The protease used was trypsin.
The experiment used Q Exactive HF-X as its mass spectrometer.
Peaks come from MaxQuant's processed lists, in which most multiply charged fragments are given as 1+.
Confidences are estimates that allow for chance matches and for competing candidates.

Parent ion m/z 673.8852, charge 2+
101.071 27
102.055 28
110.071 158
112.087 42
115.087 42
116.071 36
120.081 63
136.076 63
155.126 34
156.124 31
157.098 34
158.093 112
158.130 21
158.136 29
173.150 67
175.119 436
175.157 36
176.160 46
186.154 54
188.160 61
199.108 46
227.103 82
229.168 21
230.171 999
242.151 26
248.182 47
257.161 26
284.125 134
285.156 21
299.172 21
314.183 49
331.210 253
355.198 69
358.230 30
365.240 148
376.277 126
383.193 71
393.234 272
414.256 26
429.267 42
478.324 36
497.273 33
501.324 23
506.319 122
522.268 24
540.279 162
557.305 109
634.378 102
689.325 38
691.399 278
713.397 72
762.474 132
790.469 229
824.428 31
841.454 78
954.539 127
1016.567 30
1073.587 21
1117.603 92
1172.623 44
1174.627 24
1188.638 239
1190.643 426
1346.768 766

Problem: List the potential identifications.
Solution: (tmt)-YLQGVPEGVR (99%)

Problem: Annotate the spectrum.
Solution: 101.071 is imm Q; 102.055 is imm E; 112.087 is imm R-NH3; 136.076 is imm Y; 158.093 is y1-NH3+; 175.119 is y1+; 230.171 is whole tag; 257.161 is y2-NH3+; 284.125 is internal PEG; 285.156 is internal QGV; 299.172 is internal LQG; 314.183 is y3-NH3+; 331.210 is y3+; 365.240 is a1+; 383.193 is internal GVPE; 393.234 is b1+; 478.324 is a2+; 506.319 is b2+; 540.279 is y5-NH3+; 557.305 is y5+; 634.378 is b3+; 691.399 is b4+; 713.397 is y7+; 762.474 is a5+; 790.469 is b5+; 824.428 is y8-NH3+; 841.454 is y8+; 954.539 is y9+; 1016.567 is b7+; 1073.587 is b8+; 1346.768 is parent+